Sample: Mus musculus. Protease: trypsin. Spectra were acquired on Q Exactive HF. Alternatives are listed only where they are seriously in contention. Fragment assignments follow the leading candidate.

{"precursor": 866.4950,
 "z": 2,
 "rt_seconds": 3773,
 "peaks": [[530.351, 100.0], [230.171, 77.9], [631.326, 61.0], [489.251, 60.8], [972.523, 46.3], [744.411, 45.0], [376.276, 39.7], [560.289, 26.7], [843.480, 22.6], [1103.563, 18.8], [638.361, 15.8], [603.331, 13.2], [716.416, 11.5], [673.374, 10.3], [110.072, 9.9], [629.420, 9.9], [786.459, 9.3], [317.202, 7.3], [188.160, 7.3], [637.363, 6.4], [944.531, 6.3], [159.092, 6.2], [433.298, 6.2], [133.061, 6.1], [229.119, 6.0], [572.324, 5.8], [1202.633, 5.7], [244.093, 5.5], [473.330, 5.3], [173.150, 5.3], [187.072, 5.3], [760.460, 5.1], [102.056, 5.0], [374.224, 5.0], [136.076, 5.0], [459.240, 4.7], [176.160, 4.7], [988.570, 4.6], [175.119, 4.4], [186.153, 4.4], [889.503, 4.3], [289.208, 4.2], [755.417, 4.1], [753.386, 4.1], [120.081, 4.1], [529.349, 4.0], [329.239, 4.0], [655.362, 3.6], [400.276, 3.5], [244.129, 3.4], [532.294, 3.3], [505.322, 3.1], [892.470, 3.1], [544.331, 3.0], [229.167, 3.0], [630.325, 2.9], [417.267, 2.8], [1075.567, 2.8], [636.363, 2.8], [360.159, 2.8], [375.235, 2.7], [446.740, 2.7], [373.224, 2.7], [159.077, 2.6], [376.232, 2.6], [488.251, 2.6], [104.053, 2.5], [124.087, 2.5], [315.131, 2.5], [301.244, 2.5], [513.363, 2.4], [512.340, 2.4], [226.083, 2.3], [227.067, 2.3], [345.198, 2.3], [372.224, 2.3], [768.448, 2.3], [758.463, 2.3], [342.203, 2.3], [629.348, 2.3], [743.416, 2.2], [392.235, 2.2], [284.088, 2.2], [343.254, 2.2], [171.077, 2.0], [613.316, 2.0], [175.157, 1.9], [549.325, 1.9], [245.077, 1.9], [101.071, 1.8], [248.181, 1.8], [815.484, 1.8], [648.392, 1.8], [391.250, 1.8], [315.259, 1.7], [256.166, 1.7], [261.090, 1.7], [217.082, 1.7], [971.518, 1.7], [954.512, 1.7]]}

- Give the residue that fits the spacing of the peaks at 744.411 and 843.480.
  That is a gap of 99.069, so it matches valine (V) (residue mass 99.068).

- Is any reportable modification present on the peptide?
  Yes. Modification(s): a TMT 6/10/11-plex tag on the N-terminus and a TMT 6/10/11-plex tag on K13.

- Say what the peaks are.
  imm(E) 102.056 | imm(M) 104.053 | DA-CO internal 159.077 | DA internal 187.072 | VE internal 229.119 | intact tag 230.171 | GDA internal 244.093 | AAI internal 256.166 | EM internal 261.090 | a1 289.208 | GDAA internal 315.131 | b1 317.202 | IVE internal 342.203 | VEM internal 360.159 | b2 374.224 | y1 376.276 | y2 433.298 | b3 489.251 | y3-H2O 512.340 | y3 530.351 | a4 532.294 | b4 560.289 | a5 603.331 | b5-H2O 613.316 | y4 629.420 | b5 631.326 | a6 716.416 | b6 744.411 | y5 760.460 | a7 815.484 | b7 843.480 | y6 889.503 | a8 944.531 | b8-H2O 954.512 | b8 972.523 | y7 988.570 | a9 1075.567 | b9 1103.563 | b10 1202.633

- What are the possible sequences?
  [+229.1629]-SGDAAIVEMVPGK[+229.1629]
Conf.: 0.99